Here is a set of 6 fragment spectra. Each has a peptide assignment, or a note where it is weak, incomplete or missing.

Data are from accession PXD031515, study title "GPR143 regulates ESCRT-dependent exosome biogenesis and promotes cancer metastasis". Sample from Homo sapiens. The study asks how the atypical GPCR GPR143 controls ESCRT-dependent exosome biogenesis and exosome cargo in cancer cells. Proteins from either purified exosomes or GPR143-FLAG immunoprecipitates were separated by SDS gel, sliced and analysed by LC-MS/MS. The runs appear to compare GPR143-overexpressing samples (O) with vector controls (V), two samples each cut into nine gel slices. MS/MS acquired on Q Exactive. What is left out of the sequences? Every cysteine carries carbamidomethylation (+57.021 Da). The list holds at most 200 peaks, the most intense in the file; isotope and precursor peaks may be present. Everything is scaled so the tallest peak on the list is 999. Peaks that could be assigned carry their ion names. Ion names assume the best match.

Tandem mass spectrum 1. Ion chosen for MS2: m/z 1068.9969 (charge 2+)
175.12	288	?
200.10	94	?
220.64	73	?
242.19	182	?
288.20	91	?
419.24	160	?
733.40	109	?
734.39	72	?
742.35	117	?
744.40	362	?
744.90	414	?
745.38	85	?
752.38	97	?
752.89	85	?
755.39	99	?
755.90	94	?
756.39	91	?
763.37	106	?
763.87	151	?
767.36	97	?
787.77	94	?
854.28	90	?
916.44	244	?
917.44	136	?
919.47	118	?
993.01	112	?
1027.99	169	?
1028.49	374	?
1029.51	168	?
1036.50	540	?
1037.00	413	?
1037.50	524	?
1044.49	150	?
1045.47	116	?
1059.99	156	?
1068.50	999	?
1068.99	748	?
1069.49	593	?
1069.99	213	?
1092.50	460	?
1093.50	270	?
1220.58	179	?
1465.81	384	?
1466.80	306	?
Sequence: no reliable match
Precursor neutral mass: 2135.979 Da

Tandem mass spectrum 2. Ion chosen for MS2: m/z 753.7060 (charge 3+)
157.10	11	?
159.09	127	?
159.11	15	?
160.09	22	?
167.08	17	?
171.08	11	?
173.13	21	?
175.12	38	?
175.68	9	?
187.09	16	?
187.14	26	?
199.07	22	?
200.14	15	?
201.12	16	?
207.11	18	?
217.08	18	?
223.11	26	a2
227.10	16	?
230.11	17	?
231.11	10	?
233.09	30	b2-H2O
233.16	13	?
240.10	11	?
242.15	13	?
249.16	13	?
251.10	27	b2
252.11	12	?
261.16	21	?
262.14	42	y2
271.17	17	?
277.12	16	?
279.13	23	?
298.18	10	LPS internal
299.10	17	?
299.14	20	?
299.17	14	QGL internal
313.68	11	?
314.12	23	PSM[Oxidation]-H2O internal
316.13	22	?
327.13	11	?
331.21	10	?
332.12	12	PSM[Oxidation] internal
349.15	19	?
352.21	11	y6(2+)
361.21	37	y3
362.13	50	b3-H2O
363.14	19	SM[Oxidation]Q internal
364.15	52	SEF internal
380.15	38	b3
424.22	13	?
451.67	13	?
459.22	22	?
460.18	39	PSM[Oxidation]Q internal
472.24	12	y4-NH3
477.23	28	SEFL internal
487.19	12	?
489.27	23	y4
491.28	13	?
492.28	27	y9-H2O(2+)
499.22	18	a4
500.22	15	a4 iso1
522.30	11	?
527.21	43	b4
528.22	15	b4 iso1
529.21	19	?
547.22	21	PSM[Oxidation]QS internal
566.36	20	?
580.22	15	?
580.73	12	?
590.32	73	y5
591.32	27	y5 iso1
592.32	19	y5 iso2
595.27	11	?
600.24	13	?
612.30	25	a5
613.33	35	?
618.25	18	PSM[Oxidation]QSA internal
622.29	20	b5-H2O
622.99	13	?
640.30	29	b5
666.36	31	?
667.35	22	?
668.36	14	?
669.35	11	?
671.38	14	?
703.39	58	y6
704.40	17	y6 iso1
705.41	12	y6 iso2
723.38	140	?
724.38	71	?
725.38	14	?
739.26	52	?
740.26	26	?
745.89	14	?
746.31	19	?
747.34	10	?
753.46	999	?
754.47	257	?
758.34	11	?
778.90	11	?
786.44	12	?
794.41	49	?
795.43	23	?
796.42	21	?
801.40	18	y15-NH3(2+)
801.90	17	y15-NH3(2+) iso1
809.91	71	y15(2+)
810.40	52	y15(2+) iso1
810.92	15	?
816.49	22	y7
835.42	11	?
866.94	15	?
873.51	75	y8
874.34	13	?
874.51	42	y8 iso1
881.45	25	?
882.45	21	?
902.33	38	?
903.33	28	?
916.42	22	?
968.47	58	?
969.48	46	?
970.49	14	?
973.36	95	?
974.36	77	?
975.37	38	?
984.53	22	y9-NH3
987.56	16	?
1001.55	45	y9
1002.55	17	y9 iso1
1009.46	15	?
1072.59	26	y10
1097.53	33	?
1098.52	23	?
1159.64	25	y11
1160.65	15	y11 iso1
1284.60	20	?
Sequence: YSEFLPSM[Oxidation]QSAQGLITQVDK via the M+1 peak
Conf.: firm
Bonds covered: 14 of 19
Protein match: Centromere/kinetochore protein zw10 homolog (ZW10, O43264)
Protein positions: 46-65
Precursor neutral mass: 2258.096 Da (M+1 peak)
Stretches of unproven order: Y1-S2, P6-Q9, D19-K20

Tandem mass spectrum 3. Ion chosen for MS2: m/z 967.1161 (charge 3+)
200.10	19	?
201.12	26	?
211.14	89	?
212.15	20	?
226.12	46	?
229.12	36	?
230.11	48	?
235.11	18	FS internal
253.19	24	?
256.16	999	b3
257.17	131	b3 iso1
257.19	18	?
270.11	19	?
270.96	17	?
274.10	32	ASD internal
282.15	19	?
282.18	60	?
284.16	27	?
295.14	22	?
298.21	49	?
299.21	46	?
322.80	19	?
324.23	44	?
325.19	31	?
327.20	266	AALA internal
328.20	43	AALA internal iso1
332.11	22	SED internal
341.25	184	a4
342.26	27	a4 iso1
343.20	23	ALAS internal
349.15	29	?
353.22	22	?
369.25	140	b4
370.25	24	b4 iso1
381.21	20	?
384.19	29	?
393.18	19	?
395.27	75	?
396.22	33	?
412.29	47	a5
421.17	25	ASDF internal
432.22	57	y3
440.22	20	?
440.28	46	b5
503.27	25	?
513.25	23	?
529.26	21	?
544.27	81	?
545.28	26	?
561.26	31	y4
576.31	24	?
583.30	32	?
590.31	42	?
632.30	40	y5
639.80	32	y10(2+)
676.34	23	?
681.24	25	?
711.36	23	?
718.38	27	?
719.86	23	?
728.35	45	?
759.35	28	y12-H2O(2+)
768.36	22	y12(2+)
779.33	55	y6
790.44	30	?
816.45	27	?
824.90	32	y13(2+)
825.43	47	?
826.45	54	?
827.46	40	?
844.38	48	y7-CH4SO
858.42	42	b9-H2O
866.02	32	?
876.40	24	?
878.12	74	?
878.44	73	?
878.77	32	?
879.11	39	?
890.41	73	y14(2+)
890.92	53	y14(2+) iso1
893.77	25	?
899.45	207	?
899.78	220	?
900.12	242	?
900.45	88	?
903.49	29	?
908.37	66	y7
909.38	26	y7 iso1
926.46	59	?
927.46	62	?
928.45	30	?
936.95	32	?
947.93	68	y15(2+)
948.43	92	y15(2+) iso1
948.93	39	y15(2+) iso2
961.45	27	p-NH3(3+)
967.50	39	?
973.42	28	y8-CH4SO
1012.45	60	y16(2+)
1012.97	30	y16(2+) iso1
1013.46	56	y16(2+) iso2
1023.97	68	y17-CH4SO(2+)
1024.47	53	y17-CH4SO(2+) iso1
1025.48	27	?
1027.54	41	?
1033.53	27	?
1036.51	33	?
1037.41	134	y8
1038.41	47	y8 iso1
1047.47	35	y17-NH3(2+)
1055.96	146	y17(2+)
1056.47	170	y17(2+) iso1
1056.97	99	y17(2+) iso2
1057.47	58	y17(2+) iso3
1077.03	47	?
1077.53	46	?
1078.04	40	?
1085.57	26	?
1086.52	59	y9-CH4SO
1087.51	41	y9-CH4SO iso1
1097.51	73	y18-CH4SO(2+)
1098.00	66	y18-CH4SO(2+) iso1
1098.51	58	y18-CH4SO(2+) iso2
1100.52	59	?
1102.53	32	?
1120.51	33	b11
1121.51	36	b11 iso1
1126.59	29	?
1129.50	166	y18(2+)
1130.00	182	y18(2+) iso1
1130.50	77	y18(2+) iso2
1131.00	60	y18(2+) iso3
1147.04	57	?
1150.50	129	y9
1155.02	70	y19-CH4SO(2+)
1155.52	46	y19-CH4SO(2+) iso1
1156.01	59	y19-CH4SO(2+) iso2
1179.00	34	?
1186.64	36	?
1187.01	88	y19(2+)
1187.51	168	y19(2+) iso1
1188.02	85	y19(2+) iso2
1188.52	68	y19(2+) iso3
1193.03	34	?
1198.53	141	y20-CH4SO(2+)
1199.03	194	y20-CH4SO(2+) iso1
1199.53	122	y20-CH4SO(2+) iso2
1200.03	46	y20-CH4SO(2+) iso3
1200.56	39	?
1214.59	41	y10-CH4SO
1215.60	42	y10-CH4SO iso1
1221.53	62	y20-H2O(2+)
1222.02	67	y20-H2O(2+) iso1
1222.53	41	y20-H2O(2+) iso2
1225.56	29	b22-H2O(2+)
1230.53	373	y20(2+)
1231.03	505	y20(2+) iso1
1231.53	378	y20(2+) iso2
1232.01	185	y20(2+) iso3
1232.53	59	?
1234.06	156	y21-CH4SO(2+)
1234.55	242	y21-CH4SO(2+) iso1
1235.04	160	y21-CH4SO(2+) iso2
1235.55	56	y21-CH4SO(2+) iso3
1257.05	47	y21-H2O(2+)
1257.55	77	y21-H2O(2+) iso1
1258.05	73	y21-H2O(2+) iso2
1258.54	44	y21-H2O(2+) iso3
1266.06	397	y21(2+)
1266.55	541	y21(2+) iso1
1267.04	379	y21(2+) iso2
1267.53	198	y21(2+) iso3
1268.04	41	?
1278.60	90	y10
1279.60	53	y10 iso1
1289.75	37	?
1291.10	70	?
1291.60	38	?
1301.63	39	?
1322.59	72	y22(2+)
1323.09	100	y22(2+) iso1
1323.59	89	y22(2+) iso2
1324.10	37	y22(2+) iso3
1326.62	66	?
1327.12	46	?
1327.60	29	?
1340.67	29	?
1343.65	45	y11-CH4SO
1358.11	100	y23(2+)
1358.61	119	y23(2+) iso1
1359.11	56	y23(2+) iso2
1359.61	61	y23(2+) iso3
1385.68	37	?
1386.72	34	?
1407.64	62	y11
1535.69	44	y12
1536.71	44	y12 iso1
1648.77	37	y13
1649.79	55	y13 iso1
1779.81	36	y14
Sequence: LAALASDFSEDMLQEKIEEM[Oxidation]AEQER
Conf.: firm
Bonds covered: 21 of 24
Protein match: Nuclear pore complex protein Nup133 (NUP133, Q8WUM0)
Protein positions: 976-1000
Precursor neutral mass: 2898.326 Da
Stretches of unproven order: L1-A2, Q23-R25

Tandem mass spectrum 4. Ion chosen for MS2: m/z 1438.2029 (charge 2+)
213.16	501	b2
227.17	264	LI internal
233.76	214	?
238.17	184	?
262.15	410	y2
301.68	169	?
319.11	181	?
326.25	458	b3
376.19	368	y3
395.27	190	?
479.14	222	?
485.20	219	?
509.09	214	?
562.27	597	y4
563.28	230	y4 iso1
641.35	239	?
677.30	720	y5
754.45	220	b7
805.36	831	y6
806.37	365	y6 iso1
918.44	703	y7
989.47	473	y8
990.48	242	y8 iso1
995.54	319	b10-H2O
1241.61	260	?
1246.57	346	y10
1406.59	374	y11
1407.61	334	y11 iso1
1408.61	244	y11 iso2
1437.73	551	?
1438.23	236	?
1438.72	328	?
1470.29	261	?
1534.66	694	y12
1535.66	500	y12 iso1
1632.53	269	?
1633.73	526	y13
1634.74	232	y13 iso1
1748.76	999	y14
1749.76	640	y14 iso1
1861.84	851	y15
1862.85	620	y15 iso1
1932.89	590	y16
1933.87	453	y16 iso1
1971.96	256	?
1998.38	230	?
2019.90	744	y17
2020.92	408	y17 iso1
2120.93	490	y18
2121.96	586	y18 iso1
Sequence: VLILDEATSALDVQCEQALQDWNSR via the M+1 peak
Conf.: firm
Bonds covered: 18 of 24
Protein match: Antigen peptide transporter 2 (TAP2, Q03519)
Protein positions: 627-651
Precursor neutral mass: 2874.391 Da (M+1 peak)
Stretches of unproven order: V1-L2, L4-A7, E16-Q17, S24-R25

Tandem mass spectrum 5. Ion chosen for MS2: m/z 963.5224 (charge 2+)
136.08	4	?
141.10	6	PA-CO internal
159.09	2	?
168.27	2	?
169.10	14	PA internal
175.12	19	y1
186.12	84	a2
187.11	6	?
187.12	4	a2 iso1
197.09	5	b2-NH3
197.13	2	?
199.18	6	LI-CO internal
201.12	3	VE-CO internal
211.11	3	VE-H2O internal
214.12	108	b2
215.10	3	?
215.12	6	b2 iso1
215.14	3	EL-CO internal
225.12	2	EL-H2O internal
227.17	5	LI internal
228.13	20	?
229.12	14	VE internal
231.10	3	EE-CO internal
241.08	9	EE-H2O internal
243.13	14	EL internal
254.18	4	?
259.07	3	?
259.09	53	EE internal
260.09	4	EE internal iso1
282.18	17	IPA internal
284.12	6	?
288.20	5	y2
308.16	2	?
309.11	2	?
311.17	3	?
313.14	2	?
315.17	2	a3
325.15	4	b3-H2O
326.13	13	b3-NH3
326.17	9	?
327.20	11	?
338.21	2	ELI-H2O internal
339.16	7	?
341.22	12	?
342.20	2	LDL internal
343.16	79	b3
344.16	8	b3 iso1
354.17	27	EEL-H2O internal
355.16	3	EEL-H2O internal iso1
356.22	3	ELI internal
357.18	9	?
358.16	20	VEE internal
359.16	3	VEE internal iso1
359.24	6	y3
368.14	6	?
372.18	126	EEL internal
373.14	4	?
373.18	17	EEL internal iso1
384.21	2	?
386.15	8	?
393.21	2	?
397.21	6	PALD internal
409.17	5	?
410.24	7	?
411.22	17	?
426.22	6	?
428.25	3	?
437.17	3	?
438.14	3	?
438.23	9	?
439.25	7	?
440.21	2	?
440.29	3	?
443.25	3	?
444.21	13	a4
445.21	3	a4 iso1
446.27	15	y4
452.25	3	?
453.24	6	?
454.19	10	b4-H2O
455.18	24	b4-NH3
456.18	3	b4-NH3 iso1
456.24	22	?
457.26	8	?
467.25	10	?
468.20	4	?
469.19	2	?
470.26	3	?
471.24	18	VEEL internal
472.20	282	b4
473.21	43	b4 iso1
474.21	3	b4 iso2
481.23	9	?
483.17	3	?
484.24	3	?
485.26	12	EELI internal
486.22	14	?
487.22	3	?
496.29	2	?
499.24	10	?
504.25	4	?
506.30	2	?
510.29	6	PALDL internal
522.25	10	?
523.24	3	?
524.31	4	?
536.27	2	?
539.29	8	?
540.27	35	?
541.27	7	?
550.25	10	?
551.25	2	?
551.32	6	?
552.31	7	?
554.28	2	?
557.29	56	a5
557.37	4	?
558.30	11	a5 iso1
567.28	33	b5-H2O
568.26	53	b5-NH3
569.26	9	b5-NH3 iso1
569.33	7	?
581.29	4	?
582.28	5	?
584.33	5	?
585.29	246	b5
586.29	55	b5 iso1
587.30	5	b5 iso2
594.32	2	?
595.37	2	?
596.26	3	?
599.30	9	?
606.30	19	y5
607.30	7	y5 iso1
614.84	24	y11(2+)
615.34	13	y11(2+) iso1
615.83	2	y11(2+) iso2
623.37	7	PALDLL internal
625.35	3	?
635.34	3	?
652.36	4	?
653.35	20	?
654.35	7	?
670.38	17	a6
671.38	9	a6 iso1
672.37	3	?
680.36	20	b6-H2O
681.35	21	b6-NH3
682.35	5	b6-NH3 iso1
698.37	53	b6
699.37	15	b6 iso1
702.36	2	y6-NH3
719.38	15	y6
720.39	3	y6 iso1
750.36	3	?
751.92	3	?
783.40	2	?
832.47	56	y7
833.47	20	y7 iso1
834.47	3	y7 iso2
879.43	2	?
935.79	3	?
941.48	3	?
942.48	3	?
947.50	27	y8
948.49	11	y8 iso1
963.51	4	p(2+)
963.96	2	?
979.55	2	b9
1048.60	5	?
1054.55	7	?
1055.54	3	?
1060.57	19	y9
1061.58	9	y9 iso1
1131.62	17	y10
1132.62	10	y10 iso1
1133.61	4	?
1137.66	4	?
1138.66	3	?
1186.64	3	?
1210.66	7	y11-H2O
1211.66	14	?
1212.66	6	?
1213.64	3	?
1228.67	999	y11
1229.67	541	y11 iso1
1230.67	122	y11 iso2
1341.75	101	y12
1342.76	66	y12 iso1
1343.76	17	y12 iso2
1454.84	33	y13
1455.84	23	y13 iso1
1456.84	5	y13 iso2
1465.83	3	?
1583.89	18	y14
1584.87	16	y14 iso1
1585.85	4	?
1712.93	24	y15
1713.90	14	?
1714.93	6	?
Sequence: NVEELIPALDLLCSAIR
Conf.: firm
Bonds covered: 15 of 16
Protein match: Spatacsin (SPG11, Q96JI7)
Protein positions: 579-595
Precursor neutral mass: 1925.030 Da
Stretches of unproven order: N1-V2

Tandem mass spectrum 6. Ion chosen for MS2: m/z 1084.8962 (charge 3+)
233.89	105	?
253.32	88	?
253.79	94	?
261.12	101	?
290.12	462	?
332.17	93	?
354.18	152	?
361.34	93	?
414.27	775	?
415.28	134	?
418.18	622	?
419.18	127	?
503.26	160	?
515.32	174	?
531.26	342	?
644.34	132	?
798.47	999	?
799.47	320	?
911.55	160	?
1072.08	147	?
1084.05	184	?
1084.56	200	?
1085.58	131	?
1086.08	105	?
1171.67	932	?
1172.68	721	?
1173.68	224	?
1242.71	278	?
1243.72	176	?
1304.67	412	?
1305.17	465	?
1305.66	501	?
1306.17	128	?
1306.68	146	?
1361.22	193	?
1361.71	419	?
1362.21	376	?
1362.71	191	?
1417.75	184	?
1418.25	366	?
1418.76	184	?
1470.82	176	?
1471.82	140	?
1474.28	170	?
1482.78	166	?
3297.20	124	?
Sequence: unknown
Precursor neutral mass: 3251.667 Da